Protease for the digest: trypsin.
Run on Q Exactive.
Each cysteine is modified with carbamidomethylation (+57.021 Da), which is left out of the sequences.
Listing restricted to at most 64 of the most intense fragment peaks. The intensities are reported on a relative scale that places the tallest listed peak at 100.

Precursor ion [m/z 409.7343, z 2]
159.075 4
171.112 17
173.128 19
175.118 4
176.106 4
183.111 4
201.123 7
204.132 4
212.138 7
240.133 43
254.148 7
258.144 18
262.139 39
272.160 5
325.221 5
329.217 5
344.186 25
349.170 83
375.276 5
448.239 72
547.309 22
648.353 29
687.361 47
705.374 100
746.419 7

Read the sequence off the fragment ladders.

The precursor is at m/z 409.7343, its charge is 2+, and its neutral mass is 817.454 Da.

The y series is read from the C-terminus and starts from water plus a proton (19.018):
y2 262.139: +243.121 = a gap that fits D + K, or R + S (order open)
y3 349.170: +87.031 = S
y4 448.239: +99.069 = V
y5 547.309: +99.070 = V
y6 648.353: +101.044 = T
y7 705.374: +57.021 = G
Last y ion to whole peptide (MH+): 113.09 = L/I

From the N-terminus, the b series, with one proton (1.007) as its origin:
b2 171.112: +170.105 = a gap that fits A + V, or G + L/I (order open)
b3 272.160: +101.048 = T

Putting the steps together: LGTVVS<gap 243.121>. This is not a full sequence. I and L are not distinguished.

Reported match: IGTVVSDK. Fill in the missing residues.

243.121: DK, 243.122 by calculation
Total: 817.455 Da calculated, 817.454 Da from the precursor.

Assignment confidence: confident
Peak labels:
* 159.08 = GT internal
* 171.11 = b2
* 173.13 = TV-CO internal
* 183.11 = TV-H2O internal
* 201.12 = TV internal
* 240.13 = GTV-H2O internal
* 254.15 = b3-H2O
* 258.14 = GTV internal
* 262.14 = y2
* 272.16 = b3
* 344.19 = y7-H2O++
* 349.17 = y3
* 448.24 = y4
* 547.31 = y5
* 648.35 = y6
* 687.36 = y7-H2O
* 705.37 = y7